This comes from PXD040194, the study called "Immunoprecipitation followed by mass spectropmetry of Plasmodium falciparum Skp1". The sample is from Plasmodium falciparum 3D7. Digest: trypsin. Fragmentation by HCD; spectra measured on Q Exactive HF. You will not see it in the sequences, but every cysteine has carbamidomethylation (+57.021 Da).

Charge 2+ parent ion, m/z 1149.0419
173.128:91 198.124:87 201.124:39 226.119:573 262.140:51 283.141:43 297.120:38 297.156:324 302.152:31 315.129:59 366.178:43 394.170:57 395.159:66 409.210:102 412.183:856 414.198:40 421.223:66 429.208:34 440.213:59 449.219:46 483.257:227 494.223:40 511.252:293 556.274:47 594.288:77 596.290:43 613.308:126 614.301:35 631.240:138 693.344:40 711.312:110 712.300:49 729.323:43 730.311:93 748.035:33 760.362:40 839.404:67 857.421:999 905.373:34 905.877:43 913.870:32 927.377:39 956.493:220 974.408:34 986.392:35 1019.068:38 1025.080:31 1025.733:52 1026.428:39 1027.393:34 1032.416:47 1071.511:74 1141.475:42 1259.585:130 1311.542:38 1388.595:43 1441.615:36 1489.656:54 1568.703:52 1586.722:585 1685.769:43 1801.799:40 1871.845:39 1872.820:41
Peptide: TVPQADVPTEGMDVPFGFFDK
Match confidence: firm
Modifications: none
Molecular formula: C105H153N23O33S
Theoretical neutral mass: 2296.0722 Da
Precursor mass error: -1.3 ppm
Intensity explained: 78%
Bonds covered: 15 of 20
Measured neutral mass: 2296.069 Da
Termini: one end was not made by the enzyme
Order not shown by the fragments: T1-V2, P3-Q4, A5-D6, G11-M12, D20-K21
Ions assigned:
y2: 262.140
y3: 409.210
y4: 556.274
y5: 613.308
y6: 760.362
y7: 857.421
y8: 956.493
y9: 1071.511
y11: 1259.585
y12: 1388.595
y13: 1489.656
y14: 1586.722
y15: 1685.769
y17: 1871.845
b2: 201.124
y7-18: 839.404
y14-18: 1568.703
b6-18: 594.288
b7-18: 693.344
a2: 173.128
PQ-28 internal: 198.124
PQ internal: 226.119
PQA internal: 297.156
PFG internal: 302.152
QAD internal: 315.129
PQAD internal: 412.183
QADV internal: 414.198
PFGF internal: 449.219
PQADV internal: 511.252
PFGFF internal: 596.290
PTEGMD internal: 631.240
PFGFFD internal: 711.312